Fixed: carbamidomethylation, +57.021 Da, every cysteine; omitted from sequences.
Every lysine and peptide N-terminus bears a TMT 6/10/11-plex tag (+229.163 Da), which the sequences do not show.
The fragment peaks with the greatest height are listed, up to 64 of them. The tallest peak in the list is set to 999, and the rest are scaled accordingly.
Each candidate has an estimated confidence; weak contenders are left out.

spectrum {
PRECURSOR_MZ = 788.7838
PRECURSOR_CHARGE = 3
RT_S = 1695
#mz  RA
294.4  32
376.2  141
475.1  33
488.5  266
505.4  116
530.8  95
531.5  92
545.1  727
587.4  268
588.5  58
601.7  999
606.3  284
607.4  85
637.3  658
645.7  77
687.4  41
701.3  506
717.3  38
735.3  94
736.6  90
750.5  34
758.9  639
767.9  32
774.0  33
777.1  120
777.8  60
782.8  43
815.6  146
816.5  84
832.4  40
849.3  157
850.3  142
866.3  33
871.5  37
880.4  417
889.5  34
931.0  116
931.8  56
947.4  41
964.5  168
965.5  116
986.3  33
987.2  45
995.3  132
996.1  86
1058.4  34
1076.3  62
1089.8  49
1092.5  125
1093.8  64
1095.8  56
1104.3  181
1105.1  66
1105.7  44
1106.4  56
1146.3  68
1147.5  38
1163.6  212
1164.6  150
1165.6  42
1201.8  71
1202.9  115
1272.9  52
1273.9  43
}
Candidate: KPYQLIAQDNETEK
Est. probability: 99%
Other candidates: none close
Modifications: only the fixed ones
Monoisotopic mass: 2363.3305 Da
Mass error: -0.4 ppm
Source protein: Excitatory amino acid transporter 1 (SLC1A3, P43003)
Protein positions: 521-534
Taxon: Homo sapiens
Order taken from the database: P2-Q4
Ion assignments: 376.2 y1 | 488.5 b4^2 | 505.4 y2 | 545.1 b5^2 | 587.4 b1 | 588.5 b1+i | 601.7 b6^2 | 606.3 y3 | 607.4 y3+i | 637.3 b7^2 | 701.3 b8^2 | 735.3 y4 | 815.6 b10^2 | 849.3 y5 | 880.4 b11^2 or y13-H2O^2 | 889.5 y13^2 | 931.0 b12^2 | 964.5 y6 | 965.5 y6+i | 995.3 b13^2 | 1092.5 y7 | 1163.6 y8 | 1164.6 y8+i | 1201.8 b6 | 1272.9 b7 | 1273.9 b7+i

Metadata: The sample was taken from Homo sapiens. The protease here was trypsin. Peptide fragmentation: CID. Fragment masses are of low resolution, good to about 0.5 m/z.